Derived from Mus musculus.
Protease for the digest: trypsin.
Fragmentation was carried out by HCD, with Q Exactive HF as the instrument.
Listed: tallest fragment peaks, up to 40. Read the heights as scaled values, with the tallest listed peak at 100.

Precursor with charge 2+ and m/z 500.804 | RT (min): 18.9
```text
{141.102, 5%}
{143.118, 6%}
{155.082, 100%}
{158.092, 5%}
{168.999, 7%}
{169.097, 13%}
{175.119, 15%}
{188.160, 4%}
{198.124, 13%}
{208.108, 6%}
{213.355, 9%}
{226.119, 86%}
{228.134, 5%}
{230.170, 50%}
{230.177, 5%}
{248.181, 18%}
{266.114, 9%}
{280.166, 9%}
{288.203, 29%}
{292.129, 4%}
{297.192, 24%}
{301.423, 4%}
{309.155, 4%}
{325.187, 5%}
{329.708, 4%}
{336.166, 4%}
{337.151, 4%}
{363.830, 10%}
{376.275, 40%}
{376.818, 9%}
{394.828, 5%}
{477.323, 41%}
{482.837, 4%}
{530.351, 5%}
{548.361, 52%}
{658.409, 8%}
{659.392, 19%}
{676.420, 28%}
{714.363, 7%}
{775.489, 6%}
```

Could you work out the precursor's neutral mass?
Take the m/z, subtract 1.00728, multiply what remains by 2, and you get 999.593 Da.

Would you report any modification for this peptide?
Yes, a TMT 6/10/11-plex tag on K8.

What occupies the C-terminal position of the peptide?
Residue: lysine (K).

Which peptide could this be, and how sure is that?
GPAVQATK[TMT6plex], probability 99%

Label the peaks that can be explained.
376.275 [y1 +K[TMT6plex]]; 477.323 [y2 +T]; 548.361 [y3 +A]; 676.420 [y4 +Q]; 775.489 [y5 +V]; 155.082 [b2 +GP]; 226.119 [b3 +A]; 325.187 [b4 +V]; 530.351 [y3-H2O]; 658.409 [y4-H2O]; 659.392 [y4-NH3]; 329.708 [y4-H2O^2]; 208.108 [b3-H2O]; 198.124 [a3]; 297.192 [a4]; 141.102 [PA-CO internal]; 169.097 [PA internal]; 228.134 [VQ internal]; 230.170 [cleaved tag]

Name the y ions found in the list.
y1, y2, y3, y4 and y5.

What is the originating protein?
Unconventional myosin-VI (Myo6, Q64331), residues 1037 to 1044.

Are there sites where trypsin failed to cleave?
Count: 0.